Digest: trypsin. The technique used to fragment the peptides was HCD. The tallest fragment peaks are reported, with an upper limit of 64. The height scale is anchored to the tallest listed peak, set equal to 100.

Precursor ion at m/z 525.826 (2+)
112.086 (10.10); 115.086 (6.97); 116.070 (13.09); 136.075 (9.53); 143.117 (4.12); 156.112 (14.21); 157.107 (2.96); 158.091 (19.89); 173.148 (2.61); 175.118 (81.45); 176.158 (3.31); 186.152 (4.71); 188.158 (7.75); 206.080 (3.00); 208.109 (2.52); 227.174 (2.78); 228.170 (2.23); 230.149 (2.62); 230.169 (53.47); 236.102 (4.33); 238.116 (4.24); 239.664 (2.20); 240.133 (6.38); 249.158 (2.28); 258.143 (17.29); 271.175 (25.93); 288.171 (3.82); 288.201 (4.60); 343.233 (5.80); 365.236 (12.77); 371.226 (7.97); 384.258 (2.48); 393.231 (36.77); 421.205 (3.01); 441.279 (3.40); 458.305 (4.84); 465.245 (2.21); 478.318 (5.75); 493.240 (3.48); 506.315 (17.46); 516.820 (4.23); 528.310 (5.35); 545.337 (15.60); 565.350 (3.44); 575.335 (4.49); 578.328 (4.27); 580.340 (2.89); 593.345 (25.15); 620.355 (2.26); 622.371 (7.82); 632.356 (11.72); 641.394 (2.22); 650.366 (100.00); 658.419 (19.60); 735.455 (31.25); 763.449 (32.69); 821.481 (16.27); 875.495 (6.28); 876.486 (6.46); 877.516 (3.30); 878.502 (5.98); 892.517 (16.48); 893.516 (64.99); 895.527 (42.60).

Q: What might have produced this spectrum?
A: (tmt)-YISGILR
Estimated confidence: 95%
Competing matches: n/a

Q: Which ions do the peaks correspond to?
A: b4 650.366, y1 175.118, whole tag 230.169, b1 393.231, b5 763.449, a5 735.455, y2-NH3 271.175, b3 593.345, y1-NH3 158.091, y6 658.419, b2 506.315, internal ISG 258.143, y5 545.337, a1 365.236, b4-H2O 632.356, imm. R-NH3 112.086, imm. Y 136.075, internal ISGI 371.226, a4 622.371, internal ISG-H2O 240.133, a2 478.318, y5-NH3 528.310, y4 458.305, y2 288.201, b3-H2O 575.335, parent-H2O++ 516.820, a3 565.350, y4-NH3 441.279, y1-H2O 157.107, internal IL 227.174, y3-NH3 384.258, y6-NH3 641.394

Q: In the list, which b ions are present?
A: b1, b2, b3, b4 and b5.